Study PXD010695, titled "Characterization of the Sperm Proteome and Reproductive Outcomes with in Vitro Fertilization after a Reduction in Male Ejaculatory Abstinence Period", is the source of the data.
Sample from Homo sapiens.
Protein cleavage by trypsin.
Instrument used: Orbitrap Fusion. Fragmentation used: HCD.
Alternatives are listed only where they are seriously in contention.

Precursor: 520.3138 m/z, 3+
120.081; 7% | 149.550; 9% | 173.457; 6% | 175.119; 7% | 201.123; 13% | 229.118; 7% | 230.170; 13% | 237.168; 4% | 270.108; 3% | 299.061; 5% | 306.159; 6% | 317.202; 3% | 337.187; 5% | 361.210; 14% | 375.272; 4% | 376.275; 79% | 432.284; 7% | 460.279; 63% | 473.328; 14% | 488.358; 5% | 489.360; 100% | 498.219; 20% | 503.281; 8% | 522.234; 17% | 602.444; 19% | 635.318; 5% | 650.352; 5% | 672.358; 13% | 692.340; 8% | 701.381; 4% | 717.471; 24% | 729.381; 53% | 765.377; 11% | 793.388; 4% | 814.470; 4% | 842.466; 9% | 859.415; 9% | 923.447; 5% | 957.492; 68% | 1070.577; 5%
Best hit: (tmt)-MVPN(deam)GLDILK(tmt)
ID confidence: 0.98
Modifications: a TMT 6/10/11-plex tag on the N-terminus, deamidation on N4 and a TMT 6/10/11-plex tag on K10 | Formula: C65[13C]8H125N13[15N]2O19S | Monoisotopic mass: 1557.9206 Da | Mass error: -0.7 ppm | Matched intensity: 78% | Backbone bonds with an ion: 8 of 9 | Taxon: Homo sapiens | Stretches of unproven order: P3-N4
Assigned peaks: 201.12: int. LD-28, 229.12: int. LD, 230.17: intact tag, 270.11: int. PN(deam)G, 361.21: b1, 376.28: y1, 432.28: a2, 460.28: b2, 489.36: y2, 498.22: int. PN(deam)GLD, 602.44: y3, 672.36: b4, 701.38: a5, 717.47: y4, 729.38: b5, 814.47: a6, 842.47: b6, 957.49: b7, 1070.58: b8